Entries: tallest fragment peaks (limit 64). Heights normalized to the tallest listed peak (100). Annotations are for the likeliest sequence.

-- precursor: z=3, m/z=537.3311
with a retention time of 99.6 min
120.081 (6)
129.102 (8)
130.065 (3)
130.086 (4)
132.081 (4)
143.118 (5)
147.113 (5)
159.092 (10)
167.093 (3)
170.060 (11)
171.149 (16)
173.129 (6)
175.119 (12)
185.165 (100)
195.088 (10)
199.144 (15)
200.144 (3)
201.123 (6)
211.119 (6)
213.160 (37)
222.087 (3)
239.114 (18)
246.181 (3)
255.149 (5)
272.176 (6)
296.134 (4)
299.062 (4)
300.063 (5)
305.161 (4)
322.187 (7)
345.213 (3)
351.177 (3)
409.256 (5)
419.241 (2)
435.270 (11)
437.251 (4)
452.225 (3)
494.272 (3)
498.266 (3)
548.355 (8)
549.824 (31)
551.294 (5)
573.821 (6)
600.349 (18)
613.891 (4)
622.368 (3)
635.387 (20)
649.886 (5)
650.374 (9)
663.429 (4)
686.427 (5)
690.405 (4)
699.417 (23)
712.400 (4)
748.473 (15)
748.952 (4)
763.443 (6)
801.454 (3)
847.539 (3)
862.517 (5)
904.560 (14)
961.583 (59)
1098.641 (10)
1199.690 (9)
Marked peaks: a2+ at 185.165, y9+ at 961.583, b2+ at 213.160, y10++ at 549.824, y13++ at 699.417, y5+ at 635.387, internal TH at 239.114, y11++ at 600.349, internal VV-CO at 171.149, y6+ at 748.473, internal VV at 199.144, y8+ at 904.560, y1+ at 175.119, y3+ at 435.270, y10+ at 1098.641, internal HG at 195.088, y11+ at 1199.690, y4+ at 548.355, y2+ at 322.187, Imm-F at 120.081, internal TH-CO at 211.119, internal VT-CO at 173.129, b8+ at 763.443, internal VT at 201.123, b9+ at 862.517, y12++ at 649.886, y14++ at 748.952, internal VVTH at 437.251, y13-H2O++ at 690.405, y2-NH3+ at 305.161, internal THG at 296.134, internal HGGV at 351.177, y7+ at 847.539, internal HG-CO at 167.093
Assignment: LVVVTHGGVLSLLFR
Assignment confidence: 99%
Could also be: n/a
Modified residues: none | Chemical formula: C76H128N20O18 | Theoretical neutral mass: 1608.9715 Da | Bond coverage: 14 of 14 | Protein's organism: Myxococcus xanthus | Neutral mass: 1608.971 Da

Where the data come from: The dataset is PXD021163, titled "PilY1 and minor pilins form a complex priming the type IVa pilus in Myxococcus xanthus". The sample under study is from Myxococcus xanthus DK 1622. Sample details: strain: DK1622 derivative. Proteins were proteolysed with trypsin. The data come from Q Exactive.